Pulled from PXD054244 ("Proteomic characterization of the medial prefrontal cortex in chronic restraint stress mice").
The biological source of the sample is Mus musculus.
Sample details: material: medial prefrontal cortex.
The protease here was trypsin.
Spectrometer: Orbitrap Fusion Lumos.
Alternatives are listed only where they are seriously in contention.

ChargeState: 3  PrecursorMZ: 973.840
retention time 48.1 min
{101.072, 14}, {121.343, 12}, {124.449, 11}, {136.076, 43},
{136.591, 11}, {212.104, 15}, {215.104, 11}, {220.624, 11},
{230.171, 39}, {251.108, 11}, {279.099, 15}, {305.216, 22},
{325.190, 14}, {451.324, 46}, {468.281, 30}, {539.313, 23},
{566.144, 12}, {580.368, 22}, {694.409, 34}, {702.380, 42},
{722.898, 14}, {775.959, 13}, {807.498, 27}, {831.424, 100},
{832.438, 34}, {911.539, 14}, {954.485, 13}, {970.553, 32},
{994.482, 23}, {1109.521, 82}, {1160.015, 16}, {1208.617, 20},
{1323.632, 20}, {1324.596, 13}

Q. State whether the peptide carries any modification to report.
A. Reportable modification: yes; a TMTpro tag on the N-terminus and a TMTpro tag on K19.

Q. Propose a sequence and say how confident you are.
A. {"[TMTpro]-YAYEYDVDGQLQTVYLNEK[TMTpro]": "confident"}

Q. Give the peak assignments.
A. imm(Q) 101.072; imm(Y) 136.076; int(DV) 215.104; int(YD) 279.099; whole tag 305.216; y1 451.324; b1 468.281; b2 539.313; y2 580.368; y3 694.409; b3 702.380; y4 807.498; b4 831.424; y5 970.553; b5 994.482; b6 1109.521; b8 1323.632

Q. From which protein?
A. Teneurin-3 (Tenm3, Q9WTS6), residues 2144 to 2162.

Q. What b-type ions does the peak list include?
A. b1, b2, b3, b4, b5, b6 and b8.

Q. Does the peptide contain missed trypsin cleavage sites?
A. Missed sites: 0.

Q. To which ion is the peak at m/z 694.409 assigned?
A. The m/z 694.409 peak is y3, meaning the last 3 residues (NEK), charge 1+.